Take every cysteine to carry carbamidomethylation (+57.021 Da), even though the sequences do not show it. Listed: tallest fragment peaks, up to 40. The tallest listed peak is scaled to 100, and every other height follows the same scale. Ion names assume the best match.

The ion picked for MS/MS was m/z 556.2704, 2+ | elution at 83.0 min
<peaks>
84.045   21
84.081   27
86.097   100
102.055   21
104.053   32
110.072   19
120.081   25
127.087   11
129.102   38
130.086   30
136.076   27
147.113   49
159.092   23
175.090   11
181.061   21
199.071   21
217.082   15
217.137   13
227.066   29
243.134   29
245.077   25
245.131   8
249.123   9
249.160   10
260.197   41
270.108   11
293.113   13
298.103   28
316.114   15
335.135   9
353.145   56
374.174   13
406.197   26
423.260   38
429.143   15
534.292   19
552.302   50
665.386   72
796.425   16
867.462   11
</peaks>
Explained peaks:
147.11: y1
260.20: y2
423.26: y3
552.30: y4
665.39: y5
796.43: y6
867.46: y7
245.08: b2
316.11: b3
129.10: y1-H2O
130.09: y1-NH3
534.29: y4-H2O
227.07: b2-H2O
298.10: b3-H2O
429.14: b4-H2O
102.06: a1
217.08: a2
217.14: internal-MI-CO
243.13: internal-IE
245.13: internal-MI
293.11: internal-EY
374.17: internal-MIE
406.20: internal-IEY
84.05: imm(E-H2O)
84.08: imm(K-NH3)
86.10: imm(L/I)
104.05: imm(M)
136.08: imm(Y)
Candidates, best first:
  EDAMIEYLK (0.99)
Modified residues: none
Elemental formula: C49H78N10O17S
Calculated mass: 1110.5267 Da
Mass error: -0.4 ppm
Bond coverage: 7 of 8
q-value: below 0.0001
Protein: Ezrin a (ezra, A0A8C4NRF9)
Species: Dicentrarchus labrax
Precursor neutral mass: 1110.526 Da
Residues the ladder does not order: E1-D2

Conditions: The sample analysed here came from Dicentrarchus labrax. Conditions of this sample: material: liver; time: 85 days of feeding. The protease here was trypsin. Instrument of acquisition: Q Exactive.